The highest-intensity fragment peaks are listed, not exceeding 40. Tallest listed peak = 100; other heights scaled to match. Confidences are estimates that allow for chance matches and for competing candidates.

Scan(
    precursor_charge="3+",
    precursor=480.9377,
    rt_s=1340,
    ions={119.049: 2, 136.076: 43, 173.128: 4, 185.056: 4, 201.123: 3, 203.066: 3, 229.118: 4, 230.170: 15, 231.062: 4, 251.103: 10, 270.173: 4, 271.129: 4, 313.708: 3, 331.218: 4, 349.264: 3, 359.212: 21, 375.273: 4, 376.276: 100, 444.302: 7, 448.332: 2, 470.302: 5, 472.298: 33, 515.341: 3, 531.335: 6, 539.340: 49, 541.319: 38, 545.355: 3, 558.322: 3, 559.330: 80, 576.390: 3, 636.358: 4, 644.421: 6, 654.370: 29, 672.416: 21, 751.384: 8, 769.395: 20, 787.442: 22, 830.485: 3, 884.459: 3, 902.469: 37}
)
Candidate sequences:
#1 (+229.16)-EISLDDYK(+229.16)	99%
Mods: a TMT 6/10/11-plex tag on the N-terminus and a TMT 6/10/11-plex tag on K8
Error: -0.1 ppm
Explained intensity: 92%
Bonds covered: 7 of 7
Protein: Peroxiredoxin (CHLRE_02g114600v5, A8I2V3)
Observed mass: 1439.791 Da
Matched peaks:
Imm-Y 136.08
int. IS-CO 173.13
int. IS 201.12
int. DD-CO 203.07
int. LD 229.12
cleaved tag 230.17
int. DD 231.06
y2++ 270.17
a1 331.22
b1 359.21
y1 376.28
a2 444.30
b2 472.30
a3 531.34
y2 539.34
b3-H2O 541.32
b3 559.33
y3-H2O 636.36
a4 644.42
y3 654.37
b4 672.42
y4-H2O 751.38
y4 769.40
b5 787.44
b6-H2O 884.46
b6 902.47

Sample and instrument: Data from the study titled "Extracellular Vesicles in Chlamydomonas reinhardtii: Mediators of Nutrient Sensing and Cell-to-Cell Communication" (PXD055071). The sample comes from Chlamydomonas reinhardtii. Experimental condition: material: extracellular vesicles from culture medium. For digestion, trypsin was used. For these measurements the instrument was Orbitrap Fusion and fragmentation was done by HCD.